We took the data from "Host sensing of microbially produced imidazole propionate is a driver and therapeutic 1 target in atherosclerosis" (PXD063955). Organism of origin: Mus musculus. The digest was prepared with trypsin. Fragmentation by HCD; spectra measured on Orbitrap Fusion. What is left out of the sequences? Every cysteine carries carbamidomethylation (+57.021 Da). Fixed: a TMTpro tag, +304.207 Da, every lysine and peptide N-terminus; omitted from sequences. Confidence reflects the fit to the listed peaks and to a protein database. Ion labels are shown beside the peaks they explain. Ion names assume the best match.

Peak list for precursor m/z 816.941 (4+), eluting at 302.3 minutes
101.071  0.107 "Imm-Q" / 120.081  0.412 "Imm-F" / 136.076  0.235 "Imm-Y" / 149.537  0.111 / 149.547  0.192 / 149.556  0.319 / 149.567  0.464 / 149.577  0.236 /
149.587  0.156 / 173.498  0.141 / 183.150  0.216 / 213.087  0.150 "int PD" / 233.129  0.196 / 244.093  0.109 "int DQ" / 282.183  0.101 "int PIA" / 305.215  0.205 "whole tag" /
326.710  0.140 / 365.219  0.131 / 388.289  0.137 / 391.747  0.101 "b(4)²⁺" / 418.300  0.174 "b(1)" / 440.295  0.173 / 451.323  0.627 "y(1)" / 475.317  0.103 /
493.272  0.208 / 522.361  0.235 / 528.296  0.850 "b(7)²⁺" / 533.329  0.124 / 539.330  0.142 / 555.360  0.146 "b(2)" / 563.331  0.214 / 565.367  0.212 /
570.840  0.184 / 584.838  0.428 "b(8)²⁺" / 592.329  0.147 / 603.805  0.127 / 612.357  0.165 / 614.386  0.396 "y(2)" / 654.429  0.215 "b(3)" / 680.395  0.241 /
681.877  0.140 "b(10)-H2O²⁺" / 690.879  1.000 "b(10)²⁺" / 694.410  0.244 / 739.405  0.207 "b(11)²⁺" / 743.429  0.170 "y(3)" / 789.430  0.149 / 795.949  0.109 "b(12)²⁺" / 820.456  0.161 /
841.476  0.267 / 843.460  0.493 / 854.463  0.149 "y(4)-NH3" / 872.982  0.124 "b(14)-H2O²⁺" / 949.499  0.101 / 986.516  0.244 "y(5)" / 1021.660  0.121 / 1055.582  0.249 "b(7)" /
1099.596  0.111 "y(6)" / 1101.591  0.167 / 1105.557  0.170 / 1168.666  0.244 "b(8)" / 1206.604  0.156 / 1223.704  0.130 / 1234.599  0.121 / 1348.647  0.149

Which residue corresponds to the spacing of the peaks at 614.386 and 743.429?
The peaks are 129.043 apart, matching glutamate (E) with residue mass 129.043.

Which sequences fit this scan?
#1 IHVQGTDLPDPIATFQQLDQEYK - 99%

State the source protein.
Probable ATP-dependent RNA helicase DDX52 (Ddx52, Q8K301), residues 150 to 172.

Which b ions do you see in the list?
b1, b2, b3, b4, b7, b8, b10, b11 and b12.